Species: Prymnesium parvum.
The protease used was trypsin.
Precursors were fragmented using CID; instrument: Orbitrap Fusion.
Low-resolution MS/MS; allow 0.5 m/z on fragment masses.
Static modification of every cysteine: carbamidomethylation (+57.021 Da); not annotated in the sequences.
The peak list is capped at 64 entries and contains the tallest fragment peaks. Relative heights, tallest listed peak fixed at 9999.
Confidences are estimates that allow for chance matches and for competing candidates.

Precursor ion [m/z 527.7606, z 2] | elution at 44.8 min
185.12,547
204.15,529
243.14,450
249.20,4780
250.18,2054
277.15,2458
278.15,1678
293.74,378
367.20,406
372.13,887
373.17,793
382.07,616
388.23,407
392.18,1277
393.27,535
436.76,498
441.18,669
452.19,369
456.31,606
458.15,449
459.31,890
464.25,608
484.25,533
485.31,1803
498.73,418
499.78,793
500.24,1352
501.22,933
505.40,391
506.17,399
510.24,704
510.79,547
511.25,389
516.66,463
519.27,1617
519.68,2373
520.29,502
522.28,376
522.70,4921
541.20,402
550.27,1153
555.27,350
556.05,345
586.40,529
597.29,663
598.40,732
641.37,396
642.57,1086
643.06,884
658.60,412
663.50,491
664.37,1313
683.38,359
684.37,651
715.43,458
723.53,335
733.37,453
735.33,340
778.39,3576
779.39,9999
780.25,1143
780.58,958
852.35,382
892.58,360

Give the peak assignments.
- 249.20: a2
- 778.39: y7
- 277.15: b2
- 500.24: y5
- 392.18: b3
- 372.13: y4
- 204.15: y2
- 683.38: b5
- 555.27: b4

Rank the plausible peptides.
YLDYQPAGK
ID confidence: 99%